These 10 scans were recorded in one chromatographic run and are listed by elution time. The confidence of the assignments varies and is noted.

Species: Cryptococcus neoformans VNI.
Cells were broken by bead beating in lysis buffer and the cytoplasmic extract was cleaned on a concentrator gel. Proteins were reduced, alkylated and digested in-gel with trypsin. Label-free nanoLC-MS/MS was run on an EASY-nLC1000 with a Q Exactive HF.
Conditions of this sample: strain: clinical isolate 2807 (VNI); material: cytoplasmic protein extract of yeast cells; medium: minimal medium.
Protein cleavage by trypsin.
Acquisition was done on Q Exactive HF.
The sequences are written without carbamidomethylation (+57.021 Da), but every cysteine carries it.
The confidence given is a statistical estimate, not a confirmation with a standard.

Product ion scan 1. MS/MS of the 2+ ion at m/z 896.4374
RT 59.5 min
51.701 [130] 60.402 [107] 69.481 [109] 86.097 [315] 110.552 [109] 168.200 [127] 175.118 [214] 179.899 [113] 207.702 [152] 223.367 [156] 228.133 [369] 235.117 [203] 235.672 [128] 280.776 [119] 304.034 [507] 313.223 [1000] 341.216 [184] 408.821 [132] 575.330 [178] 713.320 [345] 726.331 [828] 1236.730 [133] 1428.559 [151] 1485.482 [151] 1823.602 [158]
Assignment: LGGIPHDTYGMTSTSVR [high]
Cleavages seen: 4 of 16
Source protein: NAD-specific glutamate dehydrogenase (CNAG_00879, J9VU39)
Residues: 693-709
Organism: Cryptococcus neoformans
Ions assigned: 86.097 -> imm(L/I), 175.118 -> y1, 228.133 -> b3, 313.223 -> a4, 341.216 -> b4, 575.330 -> b6, 726.331 -> y13^2

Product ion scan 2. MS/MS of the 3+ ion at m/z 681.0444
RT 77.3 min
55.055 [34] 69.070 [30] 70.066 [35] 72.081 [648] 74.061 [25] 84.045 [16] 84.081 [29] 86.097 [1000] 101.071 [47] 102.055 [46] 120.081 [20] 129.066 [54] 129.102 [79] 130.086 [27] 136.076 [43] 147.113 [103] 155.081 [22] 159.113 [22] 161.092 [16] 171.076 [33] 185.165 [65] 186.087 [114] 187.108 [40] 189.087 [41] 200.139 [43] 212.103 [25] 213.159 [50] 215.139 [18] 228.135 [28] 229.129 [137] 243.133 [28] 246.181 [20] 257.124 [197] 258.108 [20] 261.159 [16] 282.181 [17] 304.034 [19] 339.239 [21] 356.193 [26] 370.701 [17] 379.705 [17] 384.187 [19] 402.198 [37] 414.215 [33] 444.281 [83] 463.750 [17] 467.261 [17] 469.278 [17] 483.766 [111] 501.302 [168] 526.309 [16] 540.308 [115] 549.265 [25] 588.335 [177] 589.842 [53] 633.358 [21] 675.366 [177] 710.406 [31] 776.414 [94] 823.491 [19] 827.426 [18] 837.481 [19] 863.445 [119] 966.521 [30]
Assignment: GAGAPLKEIEIVSTSSGPTVK [very high]
Cleavages seen: 15 of 20
Source protein: Fatty acid synthase subunit alpha, fungi type (CNAG_02100, J9VSX5)
Residues: 1386-1406
Organism: Cryptococcus neoformans
Ions assigned: 70.066 -> imm(P), 72.081 -> imm(V), 74.061 -> y1^2, 84.045 -> imm(E-18), 84.081 -> imm(K-17), 86.097 -> imm(L/I), 101.071 -> a2, 102.055 -> imm(E), 129.066 -> b2, 129.102 -> y1-18, 130.086 -> y1-17, 147.113 -> y1, 155.081 -> internal GP, 159.113 -> internal VS-28, 161.092 -> internal ST-28, 171.076 -> internal ST-18, 185.165 -> internal IV-28, 186.087 -> b3, 187.108 -> internal VS, 189.087 -> internal ST, 213.159 -> internal IV, 215.139 -> internal EI-28, 229.129 -> a4, 243.133 -> internal EI, 246.181 -> y2, 257.124 -> b4, 282.181 -> internal APL, 339.239 -> internal PLK, 379.705 -> y8-18^2, 444.281 -> y4, 467.261 -> b6, 483.766 -> b10^2, 501.302 -> y5, 540.308 -> b11^2, 588.335 -> y6, 589.842 -> b12^2, 633.358 -> b13^2, 675.366 -> y7, 710.406 -> internal PLKEIE, 776.414 -> y8, 837.481 -> b9, 863.445 -> y9, 966.521 -> b10

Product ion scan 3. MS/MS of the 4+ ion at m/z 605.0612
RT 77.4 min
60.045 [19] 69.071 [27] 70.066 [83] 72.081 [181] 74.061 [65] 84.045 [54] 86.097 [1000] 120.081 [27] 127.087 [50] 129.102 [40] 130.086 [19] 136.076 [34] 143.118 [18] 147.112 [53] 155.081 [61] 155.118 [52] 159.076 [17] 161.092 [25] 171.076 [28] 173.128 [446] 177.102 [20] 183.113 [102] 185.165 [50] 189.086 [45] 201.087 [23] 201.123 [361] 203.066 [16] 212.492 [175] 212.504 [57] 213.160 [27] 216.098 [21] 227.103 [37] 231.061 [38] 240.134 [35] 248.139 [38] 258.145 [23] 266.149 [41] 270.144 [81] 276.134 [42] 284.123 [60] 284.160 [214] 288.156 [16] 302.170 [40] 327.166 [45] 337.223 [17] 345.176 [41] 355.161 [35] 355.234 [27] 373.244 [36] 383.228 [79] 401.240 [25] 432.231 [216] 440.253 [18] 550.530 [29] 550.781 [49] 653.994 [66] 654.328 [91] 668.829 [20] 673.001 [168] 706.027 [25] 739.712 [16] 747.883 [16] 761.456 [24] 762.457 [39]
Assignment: ISTVGPEAGAAETVRDVRGWSMK [high]
Cleavages seen: 7 of 22
Source protein: Catalase (CNAG_05256, J9VJW0)
Residues: 97-119
Organism: Cryptococcus neoformans
Ions assigned: 60.045 -> imm(S), 70.066 -> imm(P), 72.081 -> imm(V), 74.061 -> y1^2, 84.045 -> imm(E-18), 86.097 -> imm(L/I), 127.087 -> internal GP-28, 129.102 -> y1-18, 130.086 -> y1-17, 147.112 -> y1, 155.081 -> internal GP, 161.092 -> internal ST-28, 171.076 -> internal ST-18, 173.128 -> a2, 183.113 -> b2-18, 189.086 -> internal ST, 201.087 -> internal EA, 201.123 -> b2, 227.103 -> internal PE, 240.134 -> internal TVG-18, 258.145 -> internal TVG, 270.144 -> internal STV-18, 276.134 -> y4^2, 284.123 -> internal GPE, 284.160 -> b3-18, 288.156 -> internal STV, 302.170 -> b3, 345.176 -> internal STVG, 355.161 -> internal GPEA, 373.244 -> a4, 383.228 -> b4-18, 401.240 -> b4, 432.231 -> y7^2, 440.253 -> b5-18, 653.994 -> y18^3, 654.328 -> y18^3 isotope, 673.001 -> y19^3, 706.027 -> y20^3, 739.712 -> y21^3

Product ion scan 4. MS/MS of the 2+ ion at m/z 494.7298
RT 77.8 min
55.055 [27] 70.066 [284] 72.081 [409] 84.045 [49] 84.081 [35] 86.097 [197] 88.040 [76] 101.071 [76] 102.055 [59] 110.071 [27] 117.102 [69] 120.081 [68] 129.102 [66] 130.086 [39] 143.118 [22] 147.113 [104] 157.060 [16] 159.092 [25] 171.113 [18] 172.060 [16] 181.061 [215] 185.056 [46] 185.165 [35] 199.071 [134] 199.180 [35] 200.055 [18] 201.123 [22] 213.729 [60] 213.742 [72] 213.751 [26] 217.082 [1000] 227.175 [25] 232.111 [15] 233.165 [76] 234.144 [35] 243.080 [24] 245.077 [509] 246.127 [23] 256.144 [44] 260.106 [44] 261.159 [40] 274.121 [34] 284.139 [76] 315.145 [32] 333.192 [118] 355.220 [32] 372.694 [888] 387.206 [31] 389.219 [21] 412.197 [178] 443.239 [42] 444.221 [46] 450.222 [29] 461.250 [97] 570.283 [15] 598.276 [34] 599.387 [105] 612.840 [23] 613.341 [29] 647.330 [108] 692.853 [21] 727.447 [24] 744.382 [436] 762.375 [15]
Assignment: DEPWQWK [very high]
Cleavages seen: 5 of 6
Source protein: Cytochrome c peroxidase, mitochondrial (CCP1, Q6URB0)
Residues: 294-300
Organism: Cryptococcus neoformans
Ions assigned: 70.066 -> imm(P), 84.045 -> imm(E-18), 84.081 -> imm(K-17), 88.040 -> a1, 101.071 -> imm(Q), 102.055 -> imm(E), 129.102 -> y1-18, 130.086 -> y1-17, 147.113 -> y1, 159.092 -> imm(W), 217.082 -> a2, 245.077 -> b2, 256.144 -> internal PW-28, 284.139 -> internal PW, 315.145 -> internal WQ, 333.192 -> y2, 372.694 -> y5^2, 412.197 -> internal PWQ, 443.239 -> y3-18, 444.221 -> y3-17, 461.250 -> y3, 598.276 -> internal PWQW, 647.330 -> y4, 744.382 -> y5

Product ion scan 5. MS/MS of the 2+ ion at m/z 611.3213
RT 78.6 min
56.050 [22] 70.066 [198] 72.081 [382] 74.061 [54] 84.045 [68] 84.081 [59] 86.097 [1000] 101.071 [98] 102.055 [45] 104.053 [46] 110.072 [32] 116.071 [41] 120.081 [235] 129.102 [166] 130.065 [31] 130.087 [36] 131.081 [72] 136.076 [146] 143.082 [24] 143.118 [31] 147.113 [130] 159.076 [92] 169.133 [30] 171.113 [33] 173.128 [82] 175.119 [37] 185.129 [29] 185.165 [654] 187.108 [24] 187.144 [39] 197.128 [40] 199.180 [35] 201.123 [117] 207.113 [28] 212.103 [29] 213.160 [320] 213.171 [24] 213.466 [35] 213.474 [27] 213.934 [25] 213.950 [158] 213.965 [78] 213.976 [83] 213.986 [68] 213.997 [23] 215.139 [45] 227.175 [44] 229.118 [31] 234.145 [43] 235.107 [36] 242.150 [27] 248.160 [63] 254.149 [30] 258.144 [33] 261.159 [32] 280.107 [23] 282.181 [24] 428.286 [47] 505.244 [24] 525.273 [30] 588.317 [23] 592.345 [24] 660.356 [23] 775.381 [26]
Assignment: VIFSDGLDVEK [high]
Cleavages seen: 4 of 10
Source protein: Nicotinate phosphoribosyltransferase (CNAG_05120, J9VRT0)
Residues: 360-370
Organism: Cryptococcus neoformans
Ions assigned: 72.081 -> imm(V), 84.045 -> imm(E-18), 84.081 -> imm(K-17), 86.097 -> imm(L/I), 102.055 -> imm(E), 120.081 -> imm(F), 129.102 -> y1-18, 130.087 -> y1-17, 143.118 -> internal GL-28, 147.113 -> y1, 171.113 -> internal GL, 185.165 -> a2, 201.123 -> internal LD-28, 207.113 -> internal FS-28, 213.160 -> b2, 229.118 -> internal LD, 235.107 -> internal FS, 258.144 -> y2-18, 261.159 -> internal IF, 505.244 -> y9^2, 660.356 -> y6, 775.381 -> y7

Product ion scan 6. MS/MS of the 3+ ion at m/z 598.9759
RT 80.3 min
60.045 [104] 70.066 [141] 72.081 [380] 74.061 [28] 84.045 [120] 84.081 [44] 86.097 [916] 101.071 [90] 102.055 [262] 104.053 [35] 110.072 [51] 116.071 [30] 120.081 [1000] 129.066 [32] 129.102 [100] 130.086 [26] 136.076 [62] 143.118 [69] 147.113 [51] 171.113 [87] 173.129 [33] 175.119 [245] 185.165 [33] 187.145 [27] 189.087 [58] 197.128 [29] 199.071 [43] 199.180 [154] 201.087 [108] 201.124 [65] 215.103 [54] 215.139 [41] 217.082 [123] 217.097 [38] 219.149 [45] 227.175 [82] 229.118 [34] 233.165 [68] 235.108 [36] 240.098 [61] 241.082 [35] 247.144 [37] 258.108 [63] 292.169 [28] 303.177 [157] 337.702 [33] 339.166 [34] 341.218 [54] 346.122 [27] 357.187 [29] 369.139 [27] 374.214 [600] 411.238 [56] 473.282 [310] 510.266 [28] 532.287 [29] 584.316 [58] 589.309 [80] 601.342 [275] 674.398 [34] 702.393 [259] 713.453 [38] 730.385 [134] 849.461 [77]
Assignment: FRDLGLFSEEQVAQR [very high]
Cleavages seen: 10 of 14
Source protein: Spermidine synthase (CNAG_03476, J9VTF4)
Residues: 622-636
Organism: Cryptococcus neoformans
Ions assigned: 60.045 -> imm(S), 72.081 -> imm(V), 84.045 -> imm(E-18), 86.097 -> imm(L/I), 101.071 -> imm(Q), 102.055 -> imm(E), 120.081 -> imm(F), 143.118 -> internal LG-28, 171.113 -> internal LG, 175.119 -> y1, 189.087 -> internal SE-28, 199.071 -> internal SE-18, 201.124 -> internal DL-28, 217.082 -> internal SE, 217.097 -> internal FS-18, 229.118 -> internal DL, 235.108 -> internal FS, 240.098 -> internal EQ-18, 258.108 -> internal EQ, 303.177 -> y2, 346.122 -> internal SEE, 357.187 -> y3-17, 374.214 -> y3, 473.282 -> y4, 532.287 -> b4, 584.316 -> y5-17, 589.309 -> b5, 601.342 -> y5, 674.398 -> a6, 702.393 -> b6, 730.385 -> y6, 849.461 -> b7

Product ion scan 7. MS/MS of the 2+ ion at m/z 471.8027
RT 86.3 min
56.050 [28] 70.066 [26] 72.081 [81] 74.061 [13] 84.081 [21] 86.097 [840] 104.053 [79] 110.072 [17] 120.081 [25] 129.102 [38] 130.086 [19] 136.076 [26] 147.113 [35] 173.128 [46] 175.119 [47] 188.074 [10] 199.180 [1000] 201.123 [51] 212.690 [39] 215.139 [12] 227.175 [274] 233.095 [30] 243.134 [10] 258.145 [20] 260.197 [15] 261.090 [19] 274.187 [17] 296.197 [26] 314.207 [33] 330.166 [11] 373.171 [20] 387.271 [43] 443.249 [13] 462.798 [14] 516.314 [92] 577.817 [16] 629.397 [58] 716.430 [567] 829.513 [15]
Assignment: LISLELVR [very high]
Cleavages seen: 7 of 7
Source protein: Cytoplasmic protein (CNAG_07741, J9VR39)
Residues: 170-177
Organism: Cryptococcus neoformans
Ions assigned: 72.081 -> imm(V), 86.097 -> imm(L/I), 173.128 -> internal IS-28, 175.119 -> y1, 199.180 -> a2, 201.123 -> internal IS, 215.139 -> internal LE-28, 227.175 -> b2, 243.134 -> internal LE, 274.187 -> y2, 296.197 -> b3-18, 314.207 -> b3, 330.166 -> internal SLE, 387.271 -> y3, 443.249 -> internal ISLE, 462.798 -> parent-18^2, 516.314 -> y4, 629.397 -> y5, 716.430 -> y6, 829.513 -> y7

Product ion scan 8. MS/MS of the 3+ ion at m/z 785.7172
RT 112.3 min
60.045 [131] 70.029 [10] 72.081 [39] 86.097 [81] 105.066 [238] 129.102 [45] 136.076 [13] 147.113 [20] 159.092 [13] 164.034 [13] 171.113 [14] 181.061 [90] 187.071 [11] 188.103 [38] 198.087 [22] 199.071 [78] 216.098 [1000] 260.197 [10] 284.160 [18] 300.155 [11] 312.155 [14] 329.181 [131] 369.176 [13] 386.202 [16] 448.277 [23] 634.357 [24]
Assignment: SQIGEDASDEKVAEYVWSTLK [high]
Cleavages seen: 7 of 20
Source protein: Citrate synthase (CNAG_00061, J9VHV5)
Residues: 317-337
Organism: Cryptococcus neoformans
Ions assigned: 60.045 -> a1, 72.081 -> imm(V), 86.097 -> imm(L/I), 129.102 -> y1-18, 136.076 -> imm(Y), 147.113 -> y1, 159.092 -> imm(W), 171.113 -> internal IG, 187.071 -> internal GE, 188.103 -> a2, 198.087 -> b2-18, 199.071 -> b2-17, 216.098 -> b2, 260.197 -> y2, 300.155 -> internal IGE, 312.155 -> b3-17, 329.181 -> b3, 369.176 -> b4-17, 386.202 -> b4, 448.277 -> y4, 634.357 -> y5

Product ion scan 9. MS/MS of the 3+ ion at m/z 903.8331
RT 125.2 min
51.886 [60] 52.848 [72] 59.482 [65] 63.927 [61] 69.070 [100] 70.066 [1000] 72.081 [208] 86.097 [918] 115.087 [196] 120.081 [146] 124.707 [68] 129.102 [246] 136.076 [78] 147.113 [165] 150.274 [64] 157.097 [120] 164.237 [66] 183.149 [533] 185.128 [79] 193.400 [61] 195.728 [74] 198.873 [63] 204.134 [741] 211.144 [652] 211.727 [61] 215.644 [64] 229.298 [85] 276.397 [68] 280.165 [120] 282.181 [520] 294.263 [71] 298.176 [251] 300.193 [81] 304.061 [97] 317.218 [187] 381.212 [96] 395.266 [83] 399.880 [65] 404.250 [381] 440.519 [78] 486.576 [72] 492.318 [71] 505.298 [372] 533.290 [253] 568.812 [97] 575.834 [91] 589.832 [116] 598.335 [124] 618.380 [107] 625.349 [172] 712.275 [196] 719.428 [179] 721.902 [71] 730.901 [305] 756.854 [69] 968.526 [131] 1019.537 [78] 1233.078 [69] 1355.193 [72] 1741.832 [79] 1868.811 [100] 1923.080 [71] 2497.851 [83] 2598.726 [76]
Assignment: SFLHIGEALPLAPLSTSQQTLTSLGK [high]
Cleavages seen: 12 of 25
Source protein: Presequence protease, mitochondrial (CNAG_01339, J9VMX9)
Residues: 816-841
Organism: Cryptococcus neoformans
Ions assigned: 70.066 -> imm(P), 86.097 -> imm(L/I), 120.081 -> imm(F), 129.102 -> y1-18, 147.113 -> y1, 183.149 -> internal LP-28, 185.128 -> internal AL, 204.134 -> y2, 211.144 -> internal LP, 280.165 -> internal PLS-18, 282.181 -> internal ALP, 298.176 -> internal PLS, 300.193 -> y3-17, 317.218 -> y3, 395.266 -> internal ALPL, 404.250 -> y4, 492.318 -> internal PLAPL, 505.298 -> y5, 533.290 -> b10^2, 589.832 -> b11^2, 598.335 -> b5, 618.380 -> y6, 625.349 -> b12^2, 719.428 -> y7, 721.902 -> y14-18^2, 730.901 -> y14^2, 968.526 -> b9

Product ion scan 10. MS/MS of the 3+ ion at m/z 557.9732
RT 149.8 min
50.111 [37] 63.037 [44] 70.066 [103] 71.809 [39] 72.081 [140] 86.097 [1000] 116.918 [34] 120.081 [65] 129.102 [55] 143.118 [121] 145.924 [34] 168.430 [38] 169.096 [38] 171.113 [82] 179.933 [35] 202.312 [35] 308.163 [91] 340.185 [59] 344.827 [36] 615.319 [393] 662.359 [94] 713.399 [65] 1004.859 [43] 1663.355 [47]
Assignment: GLEDFVLGLLPAQSGR [low]
Ions assigned: 70.066 -> imm(P), 72.081 -> imm(V), 86.097 -> imm(L/I), 120.081 -> imm(F), 143.118 -> a2, 169.096 -> internal PA, 171.113 -> b2, 308.163 -> y6^2, 615.319 -> y6